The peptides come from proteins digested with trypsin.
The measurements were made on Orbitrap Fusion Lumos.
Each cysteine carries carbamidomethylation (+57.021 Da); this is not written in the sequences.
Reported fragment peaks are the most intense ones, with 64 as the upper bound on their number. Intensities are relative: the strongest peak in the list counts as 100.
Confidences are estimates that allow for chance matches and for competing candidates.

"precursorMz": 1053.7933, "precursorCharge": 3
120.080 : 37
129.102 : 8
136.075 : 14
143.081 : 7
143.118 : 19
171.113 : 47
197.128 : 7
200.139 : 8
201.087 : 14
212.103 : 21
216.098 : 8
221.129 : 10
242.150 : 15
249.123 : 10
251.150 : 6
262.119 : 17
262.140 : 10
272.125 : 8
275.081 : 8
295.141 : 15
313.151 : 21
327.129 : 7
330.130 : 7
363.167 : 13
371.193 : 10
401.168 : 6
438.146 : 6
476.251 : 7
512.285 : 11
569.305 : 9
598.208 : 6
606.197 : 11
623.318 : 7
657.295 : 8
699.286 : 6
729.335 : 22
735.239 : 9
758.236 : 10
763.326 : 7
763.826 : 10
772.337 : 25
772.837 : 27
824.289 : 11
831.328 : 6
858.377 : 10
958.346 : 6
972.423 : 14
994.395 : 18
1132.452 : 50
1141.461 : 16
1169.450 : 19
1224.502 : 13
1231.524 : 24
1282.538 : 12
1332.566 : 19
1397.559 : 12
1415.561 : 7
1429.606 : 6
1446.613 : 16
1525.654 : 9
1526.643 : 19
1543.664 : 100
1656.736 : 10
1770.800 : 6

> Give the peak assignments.
1543.664 -> y13, 1132.452 -> y9, 171.113 -> b2, 120.080 -> imm. F, 772.837 -> y13^2+ iso1, 772.337 -> y13^2+, 1231.524 -> y10, 729.335 -> y6, 313.151 -> PNT internal, 212.103 -> PN internal, 1332.566 -> y11, 1526.643 -> y13-NH3, 143.118 -> a2, 994.395 -> b9, 262.119 -> FN internal, 1446.613 -> y12, 1141.461 -> b10, 242.150 -> b3, 295.141 -> PNT-H2O internal, 136.075 -> imm. Y, 201.087 -> AE internal, 972.423 -> y8, 363.167 -> TFN internal, 1224.502 -> b11-H2O, 512.285 -> y4, 858.377 -> y7, 1656.736 -> y14, 371.193 -> b4, 249.123 -> FT internal, 262.140 -> y2, 763.826 -> y13-NH3^2+, 221.129 -> FT-CO internal, 1525.654 -> y13-H2O, 569.305 -> y5, 129.102 -> y1-H2O, 275.081 -> CN internal, 272.125 -> AAE internal, 216.098 -> NT internal, 763.326 -> y13-H2O^2+, 330.130 -> AEE internal, 476.251 -> TFNI internal, 143.081 -> AA internal, 401.168 -> AAEE internal, 1770.800 -> y15, 438.146 -> CNY internal, 251.150 -> HI internal, 831.328 -> b8

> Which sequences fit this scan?
VAAEEGCNYFTFNIPNTVCNECGHIDK - 99%

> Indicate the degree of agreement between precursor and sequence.
theoretical_mz=1053.7917; error=+1.5 ppm.

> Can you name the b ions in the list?
b2, b3, b4, b8, b9 and b10.

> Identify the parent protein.
Anaerobic ribonucleoside-triphosphate reductase (nrdD, A0A2D3N9M9), residues 622 to 648 (shared; other genes: 2).